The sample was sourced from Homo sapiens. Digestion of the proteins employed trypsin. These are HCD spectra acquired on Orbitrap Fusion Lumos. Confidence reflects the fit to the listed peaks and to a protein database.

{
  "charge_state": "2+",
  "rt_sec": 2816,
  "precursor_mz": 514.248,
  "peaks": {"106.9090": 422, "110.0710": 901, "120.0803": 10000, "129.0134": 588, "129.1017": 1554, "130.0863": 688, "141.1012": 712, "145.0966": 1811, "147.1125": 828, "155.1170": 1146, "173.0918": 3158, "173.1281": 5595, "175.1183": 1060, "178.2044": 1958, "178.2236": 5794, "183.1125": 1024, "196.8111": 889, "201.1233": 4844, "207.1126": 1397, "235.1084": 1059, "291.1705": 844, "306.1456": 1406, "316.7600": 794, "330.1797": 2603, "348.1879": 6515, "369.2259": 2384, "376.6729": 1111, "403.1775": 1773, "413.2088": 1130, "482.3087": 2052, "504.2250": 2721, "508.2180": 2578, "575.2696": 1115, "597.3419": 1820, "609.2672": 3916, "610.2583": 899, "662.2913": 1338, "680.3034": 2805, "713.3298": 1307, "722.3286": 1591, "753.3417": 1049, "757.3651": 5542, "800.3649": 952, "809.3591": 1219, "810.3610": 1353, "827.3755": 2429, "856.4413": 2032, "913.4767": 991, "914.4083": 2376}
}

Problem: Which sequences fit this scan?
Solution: LSFATC(cam)K(gg)S (99%)

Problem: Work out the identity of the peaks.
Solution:
y3 +C(cam)K(gg)S 508.2180
y4 +T 609.2672
y6 +FA 827.3755
y7 +S 914.4083
b2 +LS 201.1233
b3 +F 348.1879
b6 +ATC(cam) 680.3034
y6-18 809.3591
y6-17 810.3610
b2-18 183.1125
b3-18 330.1797
b6-18 662.2913
a2 173.1281
int(AT-28) 145.0966
int(AT) 173.0918
int(SF-28) 207.1126
int(SF) 235.1084
int(SFA) 306.1456
int(C(cam)K(gg)) 403.1775
int(TC(cam)K(gg)) 504.2250
F immonium 120.0803

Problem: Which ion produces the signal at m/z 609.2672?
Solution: m/z: 609.2672 | Ion: y4 | Description: the last 4 residues (TCKS), charge 1+

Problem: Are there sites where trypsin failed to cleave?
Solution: No missed sites.